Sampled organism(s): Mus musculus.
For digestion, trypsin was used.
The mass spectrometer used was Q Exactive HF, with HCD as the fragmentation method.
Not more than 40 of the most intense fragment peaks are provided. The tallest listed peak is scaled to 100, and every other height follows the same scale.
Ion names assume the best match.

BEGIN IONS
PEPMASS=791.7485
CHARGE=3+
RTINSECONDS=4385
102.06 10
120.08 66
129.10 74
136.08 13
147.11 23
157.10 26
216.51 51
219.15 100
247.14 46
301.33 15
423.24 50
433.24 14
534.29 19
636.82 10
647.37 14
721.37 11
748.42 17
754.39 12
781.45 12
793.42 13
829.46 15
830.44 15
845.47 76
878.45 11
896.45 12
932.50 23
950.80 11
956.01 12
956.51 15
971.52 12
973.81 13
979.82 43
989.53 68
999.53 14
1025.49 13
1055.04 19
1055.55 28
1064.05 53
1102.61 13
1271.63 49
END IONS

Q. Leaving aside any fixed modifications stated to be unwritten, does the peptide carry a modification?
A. The answer is no.

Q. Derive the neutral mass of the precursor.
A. 2372.224 Da [(m/z − 1.00728) × 3].

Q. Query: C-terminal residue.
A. K = lysine.

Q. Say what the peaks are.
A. Imm-E (102.06); Imm-F (120.08); y1-H2O (129.10); y1 (147.11); a2 (219.15); b2 (247.14); y8^2 (423.24); y4 (433.24); y5 (534.29); y6 (647.37); b13^2 (721.37); y7 (748.42); b7 (829.46); y8 (845.47); y9 (932.50); y18^2 (956.01); y18^2 iso1 (956.51); y10-H2O (971.52); y10 (989.53); y19^2 (999.53); y20-H2O^2 (1055.04); b9 (1055.55); y20^2 (1064.05); y11 (1102.61); b11 (1271.63)

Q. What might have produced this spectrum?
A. FVESPRIPESELGSPTLTSAQK
P(correct): 0.99

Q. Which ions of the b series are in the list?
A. b2, b7, b9, b11 and b13.

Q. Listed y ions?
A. y1, y4, y5, y6, y7, y8, y9, y10, y11, y18, y19 and y20.

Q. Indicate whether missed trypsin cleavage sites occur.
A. The peptide has 1, after R6.